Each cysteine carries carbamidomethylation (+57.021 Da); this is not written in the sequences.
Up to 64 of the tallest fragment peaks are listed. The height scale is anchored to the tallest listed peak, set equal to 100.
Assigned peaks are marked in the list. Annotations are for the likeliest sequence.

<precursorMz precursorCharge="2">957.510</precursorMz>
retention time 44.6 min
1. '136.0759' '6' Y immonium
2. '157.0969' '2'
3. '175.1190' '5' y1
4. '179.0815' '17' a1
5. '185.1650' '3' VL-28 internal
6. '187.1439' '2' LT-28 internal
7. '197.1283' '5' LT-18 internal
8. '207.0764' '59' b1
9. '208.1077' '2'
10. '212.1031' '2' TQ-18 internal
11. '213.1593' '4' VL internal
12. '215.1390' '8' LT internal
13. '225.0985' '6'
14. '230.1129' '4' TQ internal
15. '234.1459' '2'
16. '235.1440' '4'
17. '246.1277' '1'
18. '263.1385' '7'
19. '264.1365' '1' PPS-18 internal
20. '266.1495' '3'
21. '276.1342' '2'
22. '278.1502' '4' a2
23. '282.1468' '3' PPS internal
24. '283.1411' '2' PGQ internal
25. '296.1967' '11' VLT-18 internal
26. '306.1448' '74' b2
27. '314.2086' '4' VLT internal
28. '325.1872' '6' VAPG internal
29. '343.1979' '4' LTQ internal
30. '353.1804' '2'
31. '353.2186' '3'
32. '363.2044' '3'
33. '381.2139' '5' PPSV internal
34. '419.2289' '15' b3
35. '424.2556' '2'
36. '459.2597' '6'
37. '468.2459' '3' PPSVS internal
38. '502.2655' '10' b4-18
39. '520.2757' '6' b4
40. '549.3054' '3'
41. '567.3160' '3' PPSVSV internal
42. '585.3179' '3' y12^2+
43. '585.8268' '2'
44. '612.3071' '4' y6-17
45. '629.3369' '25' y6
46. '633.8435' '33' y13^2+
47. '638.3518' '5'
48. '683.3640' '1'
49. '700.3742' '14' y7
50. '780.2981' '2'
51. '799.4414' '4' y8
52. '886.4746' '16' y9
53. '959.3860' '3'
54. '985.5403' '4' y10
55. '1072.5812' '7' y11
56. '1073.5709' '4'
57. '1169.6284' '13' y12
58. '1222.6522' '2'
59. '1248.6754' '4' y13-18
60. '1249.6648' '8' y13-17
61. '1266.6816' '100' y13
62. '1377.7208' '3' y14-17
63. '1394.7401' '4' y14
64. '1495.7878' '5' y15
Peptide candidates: {"[Carbamyl]-YVLTQPPSVSVAPGQTAR": "99%"}
Calculated monoisotopic mass: 1913.0007 Da
Matched intensity: 89%
Cleavages seen: 13 of 17
Protein's organism: Homo sapiens
Precursor neutral mass: 1913.005 Da
Order not shown by the fragments: P13-A17

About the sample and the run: The biological material was derived from Homo sapiens. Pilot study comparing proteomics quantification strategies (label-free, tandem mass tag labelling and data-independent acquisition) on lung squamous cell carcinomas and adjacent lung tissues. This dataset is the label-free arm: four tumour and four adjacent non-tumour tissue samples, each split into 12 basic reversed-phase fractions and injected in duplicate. Sample conditions: material: lung tissue; clinical group: adjacent non-tumor lung; method: label-free LC-MS/MS, Q Exactive, basic reversed-phase fractionation; fraction: bRPLC fraction 12. Fragmentation method: HCD.